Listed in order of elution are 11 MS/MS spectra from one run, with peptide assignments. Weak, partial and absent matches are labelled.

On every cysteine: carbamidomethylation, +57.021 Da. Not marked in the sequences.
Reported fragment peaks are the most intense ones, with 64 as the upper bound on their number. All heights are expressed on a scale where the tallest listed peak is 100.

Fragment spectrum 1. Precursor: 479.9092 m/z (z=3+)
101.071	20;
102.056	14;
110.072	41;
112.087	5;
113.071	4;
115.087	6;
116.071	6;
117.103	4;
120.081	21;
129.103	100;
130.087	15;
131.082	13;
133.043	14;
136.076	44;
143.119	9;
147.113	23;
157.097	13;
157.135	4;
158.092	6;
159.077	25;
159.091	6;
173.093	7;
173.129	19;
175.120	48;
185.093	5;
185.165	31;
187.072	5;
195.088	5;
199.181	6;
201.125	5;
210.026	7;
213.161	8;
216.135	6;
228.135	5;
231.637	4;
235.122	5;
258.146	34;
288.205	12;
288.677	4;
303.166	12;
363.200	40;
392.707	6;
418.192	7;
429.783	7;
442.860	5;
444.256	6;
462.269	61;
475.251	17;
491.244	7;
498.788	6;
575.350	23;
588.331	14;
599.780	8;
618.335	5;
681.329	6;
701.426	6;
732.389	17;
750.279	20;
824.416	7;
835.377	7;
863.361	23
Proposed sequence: LMEMEQTLSSLR
Confidence: strong
Modifications: none; Calculated monoisotopic mass: 1436.7003 Da; Taxon: Mus musculus; Measured neutral mass: 1436.706 Da; Residues whose order the peaks leave open: L1-T7
Peak identities:
101.071	20 <Imm-Q>;
102.056	14 <Imm-E>;
110.072	41 <?>;
112.087	5 <Imm-R-NH3>;
113.071	4 <?>;
115.087	6 <?>;
116.071	6 <?>;
117.103	4 <?>;
120.081	21 <?>;
129.103	100 <?>;
130.087	15 <?>;
131.082	13 <?>;
133.043	14 <?>;
136.076	44 <?>;
143.119	9 <?>;
147.113	23 <?>;
157.097	13 <?>;
157.135	4 <?>;
158.092	6 <y1-NH3>;
159.077	25 <?>;
159.091	6 <?>;
173.093	7 <?>;
173.129	19 <?>;
175.120	48 <y1>;
185.093	5 <?>;
185.165	31 <?>;
187.072	5 <?>;
195.088	5 <?>;
199.181	6 <?>;
201.125	5 <?>;
210.026	7 <?>;
213.161	8 <?>;
216.135	6 <?>;
228.135	5 <?>;
231.637	4 <y4++>;
235.122	5 <?>;
258.146	34 <?>;
288.205	12 <y2>;
288.677	4 <?>;
303.166	12 <?>;
363.200	40 <?>;
392.707	6 <?>;
418.192	7 <?>;
429.783	7 <?>;
442.860	5 <?>;
444.256	6 <y4-H2O>;
462.269	61 <y4>;
475.251	17 <?>;
491.244	7 <?>;
498.788	6 <?>;
575.350	23 <y5>;
588.331	14 <?>;
599.780	8 <?>;
618.335	5 <?>;
681.329	6 <?>;
701.426	6 <?>;
732.389	17 <?>;
750.279	20 <?>;
824.416	7 <?>;
835.377	7 <?>;
863.361	23 <b7>

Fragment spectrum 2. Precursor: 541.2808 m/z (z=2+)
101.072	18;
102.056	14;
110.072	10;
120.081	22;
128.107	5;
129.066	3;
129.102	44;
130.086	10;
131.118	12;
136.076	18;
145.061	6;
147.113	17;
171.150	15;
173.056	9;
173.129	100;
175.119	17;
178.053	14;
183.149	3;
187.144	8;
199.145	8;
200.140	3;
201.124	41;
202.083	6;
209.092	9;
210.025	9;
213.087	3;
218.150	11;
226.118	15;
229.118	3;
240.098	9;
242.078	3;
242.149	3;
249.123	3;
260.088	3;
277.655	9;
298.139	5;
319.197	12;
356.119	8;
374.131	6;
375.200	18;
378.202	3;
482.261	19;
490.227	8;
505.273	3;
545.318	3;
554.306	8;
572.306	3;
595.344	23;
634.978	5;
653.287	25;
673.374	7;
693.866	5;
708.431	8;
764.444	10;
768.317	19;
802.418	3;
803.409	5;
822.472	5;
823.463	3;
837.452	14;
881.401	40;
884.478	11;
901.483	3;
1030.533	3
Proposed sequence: DGSNIIYTAK
Confidence: very strong
Modifications: none; Calculated monoisotopic mass: 1080.5451 Da; Taxon: Homo sapiens; Measured neutral mass: 1080.547 Da; Residues whose order the peaks leave open: D1-G2
Peak identities:
101.072	18 <?>;
102.056	14 <?>;
110.072	10 <?>;
120.081	22 <?>;
128.107	5 <?>;
129.066	3 <?>;
129.102	44 <y1-H2O>;
130.086	10 <y1-NH3>;
131.118	12 <?>;
136.076	18 <Imm-Y>;
145.061	6 <a2>;
147.113	17 <y1>;
171.150	15 <?>;
173.056	9 <b2>;
173.129	100 <?>;
175.119	17 <?>;
178.053	14 <?>;
183.149	3 <?>;
187.144	8 <?>;
199.145	8 <?>;
200.140	3 <y2-H2O>;
201.124	41 <y2-NH3>;
202.083	6 <?>;
209.092	9 <?>;
210.025	9 <?>;
213.087	3 <?>;
218.150	11 <y2>;
226.118	15 <?>;
229.118	3 <?>;
240.098	9 <?>;
242.078	3 <b3-H2O>;
242.149	3 <?>;
249.123	3 <?>;
260.088	3 <b3>;
277.655	9 <?>;
298.139	5 <?>;
319.197	12 <y3>;
356.119	8 <b4-H2O>;
374.131	6 <b4>;
375.200	18 <?>;
378.202	3 <internal IYT>;
482.261	19 <y4>;
490.227	8 <?>;
505.273	3 <?>;
545.318	3 <?>;
554.306	8 <?>;
572.306	3 <?>;
595.344	23 <y5>;
634.978	5 <?>;
653.287	25 <?>;
673.374	7 <?>;
693.866	5 <?>;
708.431	8 <y6>;
764.444	10 <?>;
768.317	19 <?>;
802.418	3 <?>;
803.409	5 <?>;
822.472	5 <y7>;
823.463	3 <?>;
837.452	14 <?>;
881.401	40 <?>;
884.478	11 <?>;
901.483	3 <?>;
1030.533	3 <?>

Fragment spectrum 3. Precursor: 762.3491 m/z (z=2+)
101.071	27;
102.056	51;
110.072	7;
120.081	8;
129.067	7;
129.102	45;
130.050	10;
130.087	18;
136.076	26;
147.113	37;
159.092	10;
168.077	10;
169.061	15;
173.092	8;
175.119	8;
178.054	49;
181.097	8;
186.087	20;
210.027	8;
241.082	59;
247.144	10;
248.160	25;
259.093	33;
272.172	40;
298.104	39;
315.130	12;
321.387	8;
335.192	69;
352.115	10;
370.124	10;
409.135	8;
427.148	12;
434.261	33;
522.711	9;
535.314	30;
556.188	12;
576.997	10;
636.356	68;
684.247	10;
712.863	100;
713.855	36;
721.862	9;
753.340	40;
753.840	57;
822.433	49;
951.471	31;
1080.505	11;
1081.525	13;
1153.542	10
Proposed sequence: QGEEEEWTTVSTK
Confidence: very strong
Modifications: none; Calculated monoisotopic mass: 1522.6787 Da; Taxon: Homo sapiens; Measured neutral mass: 1522.684 Da; Residues whose order the peaks leave open: Q1-G2
Peak identities:
101.071	27 <a1>;
102.056	51 <Imm-E>;
110.072	7 <?>;
120.081	8 <?>;
129.067	7 <?>;
129.102	45 <y1-H2O>;
130.050	10 <?>;
130.087	18 <y1-NH3>;
136.076	26 <?>;
147.113	37 <y1>;
159.092	10 <Imm-W>;
168.077	10 <b2-H2O>;
169.061	15 <b2-NH3>;
173.092	8 <?>;
175.119	8 <?>;
178.054	49 <?>;
181.097	8 <?>;
186.087	20 <b2>;
210.027	8 <?>;
241.082	59 <internal EE-H2O>;
247.144	10 <?>;
248.160	25 <y2>;
259.093	33 <internal EE>;
272.172	40 <?>;
298.104	39 <b3-NH3>;
315.130	12 <b3>;
321.387	8 <?>;
335.192	69 <y3>;
352.115	10 <?>;
370.124	10 <?>;
409.135	8 <?>;
427.148	12 <b4-NH3>;
434.261	33 <y4>;
522.711	9 <?>;
535.314	30 <y5>;
556.188	12 <b5-NH3>;
576.997	10 <?>;
636.356	68 <y6>;
684.247	10 <b6-H2O>;
712.863	100 <?>;
713.855	36 <?>;
721.862	9 <?>;
753.340	40 <precursor-H2O++>;
753.840	57 <precursor-NH3++>;
822.433	49 <y7>;
951.471	31 <y8>;
1080.505	11 <y9>;
1081.525	13 <?>;
1153.542	10 <?>

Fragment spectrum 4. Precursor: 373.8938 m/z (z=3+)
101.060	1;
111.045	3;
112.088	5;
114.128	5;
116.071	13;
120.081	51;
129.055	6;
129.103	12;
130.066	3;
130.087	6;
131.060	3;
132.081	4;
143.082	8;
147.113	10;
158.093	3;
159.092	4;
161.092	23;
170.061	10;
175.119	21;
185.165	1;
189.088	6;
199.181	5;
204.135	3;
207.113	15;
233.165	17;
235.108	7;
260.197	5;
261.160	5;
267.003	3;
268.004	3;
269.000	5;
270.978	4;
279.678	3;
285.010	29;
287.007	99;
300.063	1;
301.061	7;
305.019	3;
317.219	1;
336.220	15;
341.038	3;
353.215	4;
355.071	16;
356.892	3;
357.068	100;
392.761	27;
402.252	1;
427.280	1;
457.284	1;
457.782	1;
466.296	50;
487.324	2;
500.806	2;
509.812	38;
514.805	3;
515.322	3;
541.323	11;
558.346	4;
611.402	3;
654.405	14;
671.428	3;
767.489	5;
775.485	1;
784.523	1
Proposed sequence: TSFLLNLRR
Confidence: very strong
Modifications: none; Calculated monoisotopic mass: 1118.6560 Da; Taxon: Homo sapiens; Measured neutral mass: 1118.660 Da; Residues whose order the peaks leave open: N6-R8
Peak identities:
101.060	1 <?>;
111.045	3 <?>;
112.088	5 <Imm-R-NH3>;
114.128	5 <?>;
116.071	13 <?>;
120.081	51 <Imm-F>;
129.055	6 <?>;
129.103	12 <?>;
130.066	3 <?>;
130.087	6 <?>;
131.060	3 <?>;
132.081	4 <?>;
143.082	8 <?>;
147.113	10 <?>;
158.093	3 <y1-NH3>;
159.092	4 <?>;
161.092	23 <a2>;
170.061	10 <?>;
175.119	21 <y1>;
185.165	1 <?>;
189.088	6 <b2>;
199.181	5 <?>;
204.135	3 <?>;
207.113	15 <?>;
233.165	17 <?>;
235.108	7 <?>;
260.197	5 <?>;
261.160	5 <?>;
267.003	3 <?>;
268.004	3 <?>;
269.000	5 <?>;
270.978	4 <?>;
279.678	3 <y4++>;
285.010	29 <?>;
287.007	99 <?>;
300.063	1 <?>;
301.061	7 <?>;
305.019	3 <?>;
317.219	1 <?>;
336.220	15 <y5++>;
341.038	3 <?>;
353.215	4 <?>;
355.071	16 <?>;
356.892	3 <?>;
357.068	100 <?>;
392.761	27 <y6++>;
402.252	1 <?>;
427.280	1 <y3-NH3>;
457.284	1 <?>;
457.782	1 <y7-NH3++>;
466.296	50 <y7++>;
487.324	2 <?>;
500.806	2 <y8-H2O++>;
509.812	38 <y8++>;
514.805	3 <?>;
515.322	3 <?>;
541.323	11 <y4-NH3>;
558.346	4 <y4>;
611.402	3 <?>;
654.405	14 <y5-NH3>;
671.428	3 <y5>;
767.489	5 <y6-NH3>;
775.485	1 <?>;
784.523	1 <y6>

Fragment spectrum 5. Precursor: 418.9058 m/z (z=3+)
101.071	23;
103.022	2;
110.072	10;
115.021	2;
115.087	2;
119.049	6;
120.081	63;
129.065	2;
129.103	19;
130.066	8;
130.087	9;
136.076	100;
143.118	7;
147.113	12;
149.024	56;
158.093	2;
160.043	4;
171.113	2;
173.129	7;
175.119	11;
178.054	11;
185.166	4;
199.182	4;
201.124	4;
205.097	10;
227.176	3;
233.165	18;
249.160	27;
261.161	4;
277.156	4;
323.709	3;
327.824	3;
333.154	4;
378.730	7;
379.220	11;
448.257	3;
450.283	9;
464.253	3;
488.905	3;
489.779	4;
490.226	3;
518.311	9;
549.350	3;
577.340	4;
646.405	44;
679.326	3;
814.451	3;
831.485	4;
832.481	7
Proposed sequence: YLFGQPVFRK
Confidence: very strong
Modifications: none; Calculated monoisotopic mass: 1253.6921 Da; Taxon: Homo sapiens; Measured neutral mass: 1253.696 Da; Residues whose order the peaks leave open: Y1-L2, G4-Q5, F8-R9
Peak identities:
101.071	23 <Imm-Q>;
103.022	2 <?>;
110.072	10 <?>;
115.021	2 <?>;
115.087	2 <?>;
119.049	6 <?>;
120.081	63 <Imm-F>;
129.065	2 <?>;
129.103	19 <y1-H2O>;
130.066	8 <?>;
130.087	9 <y1-NH3>;
136.076	100 <Imm-Y>;
143.118	7 <?>;
147.113	12 <y1>;
149.024	56 <?>;
158.093	2 <?>;
160.043	4 <?>;
171.113	2 <?>;
173.129	7 <?>;
175.119	11 <?>;
178.054	11 <?>;
185.166	4 <?>;
199.182	4 <?>;
201.124	4 <?>;
205.097	10 <internal FG>;
227.176	3 <?>;
233.165	18 <internal LF-CO>;
249.160	27 <a2>;
261.161	4 <internal LF>;
277.156	4 <b2>;
323.709	3 <y5++>;
327.824	3 <?>;
333.154	4 <internal FGQ>;
378.730	7 <?>;
379.220	11 <y6-NH3++>;
448.257	3 <?>;
450.283	9 <y3>;
464.253	3 <?>;
488.905	3 <?>;
489.779	4 <y8++>;
490.226	3 <?>;
518.311	9 <?>;
549.350	3 <y4>;
577.340	4 <?>;
646.405	44 <y5>;
679.326	3 <?>;
814.451	3 <y7-NH3>;
831.485	4 <y7>;
832.481	7 <?>

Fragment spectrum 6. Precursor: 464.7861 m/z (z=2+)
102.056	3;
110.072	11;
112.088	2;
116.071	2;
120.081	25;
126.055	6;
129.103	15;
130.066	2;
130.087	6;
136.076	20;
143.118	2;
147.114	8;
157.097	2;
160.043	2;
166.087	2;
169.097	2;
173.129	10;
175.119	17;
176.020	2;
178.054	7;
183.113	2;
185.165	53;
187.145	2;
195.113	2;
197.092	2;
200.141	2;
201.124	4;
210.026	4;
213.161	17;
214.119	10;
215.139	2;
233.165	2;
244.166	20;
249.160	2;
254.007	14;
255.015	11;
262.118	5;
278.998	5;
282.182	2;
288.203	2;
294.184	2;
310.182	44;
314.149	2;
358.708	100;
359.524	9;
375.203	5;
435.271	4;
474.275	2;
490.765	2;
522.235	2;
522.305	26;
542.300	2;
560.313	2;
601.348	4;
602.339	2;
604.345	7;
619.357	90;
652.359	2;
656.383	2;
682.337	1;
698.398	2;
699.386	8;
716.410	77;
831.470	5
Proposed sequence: IVPPSFIR
Confidence: very strong
Modifications: none; Calculated monoisotopic mass: 927.5542 Da; Taxon: Homo sapiens; Measured neutral mass: 927.558 Da; Residues whose order the peaks leave open: I1-V2
Peak identities:
102.056	3 <?>;
110.072	11 <?>;
112.088	2 <Imm-R-NH3>;
116.071	2 <?>;
120.081	25 <Imm-F>;
126.055	6 <?>;
129.103	15 <?>;
130.066	2 <?>;
130.087	6 <?>;
136.076	20 <?>;
143.118	2 <?>;
147.114	8 <?>;
157.097	2 <?>;
160.043	2 <?>;
166.087	2 <?>;
169.097	2 <?>;
173.129	10 <?>;
175.119	17 <y1>;
176.020	2 <?>;
178.054	7 <?>;
183.113	2 <?>;
185.165	53 <a2>;
187.145	2 <?>;
195.113	2 <internal PP>;
197.092	2 <?>;
200.141	2 <?>;
201.124	4 <?>;
210.026	4 <?>;
213.161	17 <b2>;
214.119	10 <?>;
215.139	2 <?>;
233.165	2 <?>;
244.166	20 <?>;
249.160	2 <?>;
254.007	14 <?>;
255.015	11 <?>;
262.118	5 <?>;
278.998	5 <?>;
282.182	2 <?>;
288.203	2 <y2>;
294.184	2 <internal VPP>;
310.182	44 <y5++>;
314.149	2 <?>;
358.708	100 <y6++>;
359.524	9 <?>;
375.203	5 <?>;
435.271	4 <y3>;
474.275	2 <?>;
490.765	2 <?>;
522.235	2 <?>;
522.305	26 <y4>;
542.300	2 <internal PPSFI>;
560.313	2 <?>;
601.348	4 <y5-H2O>;
602.339	2 <?>;
604.345	7 <?>;
619.357	90 <y5>;
652.359	2 <?>;
656.383	2 <?>;
682.337	1 <?>;
698.398	2 <y6-H2O>;
699.386	8 <y6-NH3>;
716.410	77 <y6>;
831.470	5 <?>

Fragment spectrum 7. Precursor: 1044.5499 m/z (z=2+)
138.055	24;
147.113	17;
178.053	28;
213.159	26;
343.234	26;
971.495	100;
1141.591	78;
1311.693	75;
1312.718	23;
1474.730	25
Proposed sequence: VLASNEYGIGLPAETTEPVK
Confidence: strong
Modifications: none; Calculated monoisotopic mass: 2087.0787 Da; Taxon: Homo sapiens; Measured neutral mass: 2087.085 Da; Residues whose order the peaks leave open: V1-L2, A3-Y7, G8-I9, G10-L11, P12-E17, P18-V19
Peak identities:
138.055	24 <?>;
147.113	17 <y1>;
178.053	28 <?>;
213.159	26 <b2>;
343.234	26 <y3>;
971.495	100 <y9>;
1141.591	78 <y11>;
1311.693	75 <y13>;
1312.718	23 <?>;
1474.730	25 <?>

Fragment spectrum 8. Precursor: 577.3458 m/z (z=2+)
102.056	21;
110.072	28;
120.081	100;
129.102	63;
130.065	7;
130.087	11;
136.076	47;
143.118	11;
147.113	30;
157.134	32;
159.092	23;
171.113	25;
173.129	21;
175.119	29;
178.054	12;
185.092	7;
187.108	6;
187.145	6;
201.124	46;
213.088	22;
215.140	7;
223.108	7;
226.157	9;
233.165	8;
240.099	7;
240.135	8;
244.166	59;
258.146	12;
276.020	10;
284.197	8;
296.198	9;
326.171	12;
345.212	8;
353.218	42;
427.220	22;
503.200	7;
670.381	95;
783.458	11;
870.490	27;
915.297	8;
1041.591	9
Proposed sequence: LGLSIPDLTPK
Confidence: very strong
Modifications: none; Calculated monoisotopic mass: 1152.6754 Da; Measured neutral mass: 1152.677 Da; Residues whose order the peaks leave open: L1-G2, P6-L8
Peak identities:
102.056	21 <?>;
110.072	28 <?>;
120.081	100 <?>;
129.102	63 <y1-H2O>;
130.065	7 <?>;
130.087	11 <y1-NH3>;
136.076	47 <?>;
143.118	11 <a2>;
147.113	30 <y1>;
157.134	32 <?>;
159.092	23 <?>;
171.113	25 <b2>;
173.129	21 <?>;
175.119	29 <?>;
178.054	12 <?>;
185.092	7 <?>;
187.108	6 <?>;
187.145	6 <?>;
201.124	46 <?>;
213.088	22 <?>;
215.140	7 <?>;
223.108	7 <?>;
226.157	9 <y2-H2O>;
233.165	8 <?>;
240.099	7 <?>;
240.135	8 <internal GLS-H2O>;
244.166	59 <y2>;
258.146	12 <internal GLS>;
276.020	10 <?>;
284.197	8 <b3>;
296.198	9 <?>;
326.171	12 <internal IPD>;
345.212	8 <y3>;
353.218	42 <b4-H2O>;
427.220	22 <internal PDLT>;
503.200	7 <?>;
670.381	95 <y6>;
783.458	11 <y7>;
870.490	27 <y8>;
915.297	8 <?>;
1041.591	9 <?>

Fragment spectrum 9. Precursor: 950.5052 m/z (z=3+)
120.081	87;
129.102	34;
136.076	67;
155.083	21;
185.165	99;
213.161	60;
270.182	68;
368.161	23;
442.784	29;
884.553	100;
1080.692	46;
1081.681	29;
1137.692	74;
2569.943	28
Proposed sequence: IVGYFVSGCDPSIM(ox)GIGPVPAISGALKK
Confidence: weak
Measured neutral mass: 2848.494 Da
Peak identities:
120.081	87 <Imm-F>;
129.102	34 <y1-H2O>;
136.076	67 <Imm-Y>;
155.083	21 <internal GP>;
185.165	99 <a2>;
213.161	60 <b2>;
270.182	68 <b3>;
368.161	23 <internal GYF>;
442.784	29 <y9++>;
884.553	100 <y9>;
1080.692	46 <y11>;
1081.681	29 <?>;
1137.692	74 <y12>;
2569.943	28 <?>

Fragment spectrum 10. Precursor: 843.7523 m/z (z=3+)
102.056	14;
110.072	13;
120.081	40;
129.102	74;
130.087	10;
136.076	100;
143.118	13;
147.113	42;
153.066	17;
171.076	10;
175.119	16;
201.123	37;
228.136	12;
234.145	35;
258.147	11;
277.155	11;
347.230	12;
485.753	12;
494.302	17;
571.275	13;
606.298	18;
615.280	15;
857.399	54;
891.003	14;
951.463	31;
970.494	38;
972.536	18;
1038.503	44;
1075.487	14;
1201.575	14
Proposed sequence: IPLQM(ox)EELSTAVYSNDDLFISK
Confidence: strong
Modifications: oxidation on M5; Calculated monoisotopic mass: 2528.2356 Da; Taxon: Homo sapiens; Measured neutral mass: 2528.235 Da; Residues whose order the peaks leave open: I1-E7, S9-V12, S14-L18
Peak identities:
102.056	14 <Imm-E>;
110.072	13 <?>;
120.081	40 <Imm-F>;
129.102	74 <y1-H2O>;
130.087	10 <y1-NH3>;
136.076	100 <Imm-Y>;
143.118	13 <?>;
147.113	42 <y1>;
153.066	17 <?>;
171.076	10 <?>;
175.119	16 <?>;
201.123	37 <internal LS>;
228.136	12 <?>;
234.145	35 <y2>;
258.147	11 <?>;
277.155	11 <?>;
347.230	12 <y3>;
485.753	12 <?>;
494.302	17 <y4>;
571.275	13 <?>;
606.298	18 <?>;
615.280	15 <internal PLQM(ox)E>;
857.399	54 <b7>;
891.003	14 <?>;
951.463	31 <?>;
970.494	38 <b8>;
972.536	18 <?>;
1038.503	44 <y9>;
1075.487	14 <?>;
1201.575	14 <y10>

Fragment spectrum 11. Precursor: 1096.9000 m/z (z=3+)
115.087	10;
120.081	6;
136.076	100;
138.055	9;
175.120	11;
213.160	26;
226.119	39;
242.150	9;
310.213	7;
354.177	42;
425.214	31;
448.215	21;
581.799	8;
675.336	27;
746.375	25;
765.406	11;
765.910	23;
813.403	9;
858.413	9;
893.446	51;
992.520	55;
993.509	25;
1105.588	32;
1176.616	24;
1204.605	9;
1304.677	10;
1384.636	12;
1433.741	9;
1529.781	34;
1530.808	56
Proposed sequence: LVYPPGFM(ox)GLAASLYYPQQAIVFAQVSGER
Confidence: strong
Modifications: oxidation on M8; Calculated monoisotopic mass: 3287.6689 Da; Taxon: Homo sapiens; Measured neutral mass: 3287.678 Da; Residues whose order the peaks leave open: L1-V2, Y3-L14, P17-Q18, Q25-V26, S27-E29
Peak identities:
115.087	10 <?>;
120.081	6 <Imm-F>;
136.076	100 <Imm-Y>;
138.055	9 <?>;
175.120	11 <y1>;
213.160	26 <b2>;
226.119	39 <internal PQ>;
242.150	9 <internal GLA>;
310.213	7 <?>;
354.177	42 <internal PQQ>;
425.214	31 <internal PQQA>;
448.215	21 <y4>;
581.799	8 <?>;
675.336	27 <y6>;
746.375	25 <y7>;
765.406	11 <y14++>;
765.910	23 <?>;
813.403	9 <?>;
858.413	9 <?>;
893.446	51 <y8>;
992.520	55 <y9>;
993.509	25 <?>;
1105.588	32 <y10>;
1176.616	24 <y11>;
1204.605	9 <?>;
1304.677	10 <y12>;
1384.636	12 <?>;
1433.741	9 <b14>;
1529.781	34 <y14>;
1530.808	56 <?>

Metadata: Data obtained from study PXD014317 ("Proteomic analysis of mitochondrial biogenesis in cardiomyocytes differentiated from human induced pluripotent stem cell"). The study's record names Homo sapiens and Mus musculus. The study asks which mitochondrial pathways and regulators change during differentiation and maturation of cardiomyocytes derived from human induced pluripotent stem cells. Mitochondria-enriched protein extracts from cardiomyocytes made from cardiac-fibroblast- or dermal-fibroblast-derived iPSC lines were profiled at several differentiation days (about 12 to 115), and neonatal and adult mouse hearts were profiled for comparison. Conditions of this sample: material: iPSC-derived cardiomyocytes; time: day 39 of differentiation; extract: mitochondria-enriched protein extract. Digested with trypsin. The instrument in this experiment was Q Exactive.